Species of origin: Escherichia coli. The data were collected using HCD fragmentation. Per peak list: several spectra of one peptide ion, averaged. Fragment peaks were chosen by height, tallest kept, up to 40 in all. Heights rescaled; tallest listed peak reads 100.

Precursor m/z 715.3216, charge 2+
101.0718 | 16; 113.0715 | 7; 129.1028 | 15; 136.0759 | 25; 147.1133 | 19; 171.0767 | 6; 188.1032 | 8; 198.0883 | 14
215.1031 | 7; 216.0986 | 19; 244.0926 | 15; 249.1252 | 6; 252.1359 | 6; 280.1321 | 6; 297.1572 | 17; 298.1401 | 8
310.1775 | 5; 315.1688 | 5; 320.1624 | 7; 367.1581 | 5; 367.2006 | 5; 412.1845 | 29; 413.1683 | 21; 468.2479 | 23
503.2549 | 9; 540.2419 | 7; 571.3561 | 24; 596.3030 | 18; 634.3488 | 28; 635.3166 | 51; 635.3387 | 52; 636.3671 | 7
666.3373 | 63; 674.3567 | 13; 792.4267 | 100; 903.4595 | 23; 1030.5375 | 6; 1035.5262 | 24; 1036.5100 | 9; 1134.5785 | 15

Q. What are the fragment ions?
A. y1+ +K = 147.11; y2+ +Y = 310.18; y3+ +G = 367.20; y4+ +T = 468.25; y5+ +Q = 596.30; y7+ +PV = 792.43; y9+ +DQ = 1035.53; y10+ +V = 1134.58; y1-H2O+ = 129.10; y8-NH3+ = 903.46; b2-H3PO4+ = 198.09; b3-H3PO4+ = 297.16; b4-H3PO4+ = 412.18; b5-H3PO4+ = 540.24; a1+ = 101.07; p-H3PO4++ = 666.34; int. VD = 215.10; int. DQ-CO = 216.10; int. DQ = 244.09; imm Y = 136.08

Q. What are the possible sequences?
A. QS(ph)VDQPVQTGYK 99%

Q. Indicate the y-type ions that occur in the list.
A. y1, y2, y3, y4, y5, y7, y9 and y10.